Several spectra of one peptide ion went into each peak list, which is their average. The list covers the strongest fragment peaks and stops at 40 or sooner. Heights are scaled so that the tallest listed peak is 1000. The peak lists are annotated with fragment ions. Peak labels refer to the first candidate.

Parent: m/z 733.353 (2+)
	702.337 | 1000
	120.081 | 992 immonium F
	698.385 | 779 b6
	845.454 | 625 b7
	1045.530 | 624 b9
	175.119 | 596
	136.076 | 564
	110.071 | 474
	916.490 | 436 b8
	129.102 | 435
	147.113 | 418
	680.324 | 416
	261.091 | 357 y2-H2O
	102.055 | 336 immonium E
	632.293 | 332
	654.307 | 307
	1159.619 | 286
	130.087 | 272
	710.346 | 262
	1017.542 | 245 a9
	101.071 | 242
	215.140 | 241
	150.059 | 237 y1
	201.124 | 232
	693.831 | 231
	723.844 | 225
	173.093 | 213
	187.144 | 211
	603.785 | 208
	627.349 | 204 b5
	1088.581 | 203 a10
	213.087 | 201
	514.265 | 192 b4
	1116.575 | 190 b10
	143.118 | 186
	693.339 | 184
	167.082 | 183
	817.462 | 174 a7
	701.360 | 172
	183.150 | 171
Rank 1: RIDEIAFAEAAEM - near certain, 99%
Formula: C63H100N16O22S
Calculated monoisotopic mass: 1464.6919 Da
Matched intensity: 40%
From protein: Lysine-sensitive aspartokinase 3 (lysC, P08660)
Position in protein: 239-251
Taxon: Escherichia coli

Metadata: The origin of the sample is Escherichia coli. Fragmentation method: HCD.